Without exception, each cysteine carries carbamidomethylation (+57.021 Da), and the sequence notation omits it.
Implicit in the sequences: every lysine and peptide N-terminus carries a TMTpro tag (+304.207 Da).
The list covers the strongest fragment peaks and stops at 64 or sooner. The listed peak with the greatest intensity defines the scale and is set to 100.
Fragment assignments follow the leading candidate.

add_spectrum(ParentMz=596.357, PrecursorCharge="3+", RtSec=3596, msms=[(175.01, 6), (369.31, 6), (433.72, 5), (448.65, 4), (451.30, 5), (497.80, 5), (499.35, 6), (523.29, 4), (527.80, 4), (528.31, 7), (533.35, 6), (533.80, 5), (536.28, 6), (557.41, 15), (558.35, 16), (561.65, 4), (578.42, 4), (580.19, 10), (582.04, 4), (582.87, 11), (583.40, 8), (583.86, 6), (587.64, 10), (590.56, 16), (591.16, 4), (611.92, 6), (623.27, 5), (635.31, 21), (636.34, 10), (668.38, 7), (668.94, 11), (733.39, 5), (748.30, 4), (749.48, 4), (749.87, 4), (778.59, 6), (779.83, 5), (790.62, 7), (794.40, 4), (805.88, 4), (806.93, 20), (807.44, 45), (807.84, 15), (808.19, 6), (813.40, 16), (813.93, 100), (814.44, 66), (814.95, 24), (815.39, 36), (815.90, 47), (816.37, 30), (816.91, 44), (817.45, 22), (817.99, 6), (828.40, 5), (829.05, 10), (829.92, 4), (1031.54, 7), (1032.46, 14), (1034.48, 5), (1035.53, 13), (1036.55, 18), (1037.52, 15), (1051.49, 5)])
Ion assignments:
y1: 175.01
b1^2: 369.31
b5^2: 533.35
b6^2: 582.87
parent-H2O^3: 590.56
y5: 623.27
b2: 794.40
b10^2: 807.44
Plausible peptides:
1. KGTVAVGLYDR, very likely, 90%
Mods: only the fixed ones
Elemental formula: C68[13C]14H137N17[15N]4O22
Intensity explained: 12%
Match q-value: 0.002
Precursor neutral mass: 1786.049 Da
Stretches of unproven order: T3-A5, G7-D10

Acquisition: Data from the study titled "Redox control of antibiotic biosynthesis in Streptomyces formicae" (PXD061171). Species of origin: Streptomyces formicae. The sample: material: whole-cell biomass; medium: SFM agar; time: 5 days growth. Peptides were generated by digestion with trypsin. Fragmentation was carried out by CID, with Orbitrap Eclipse as the instrument. Fragments were measured at unit resolution, so match them within 0.5 m/z.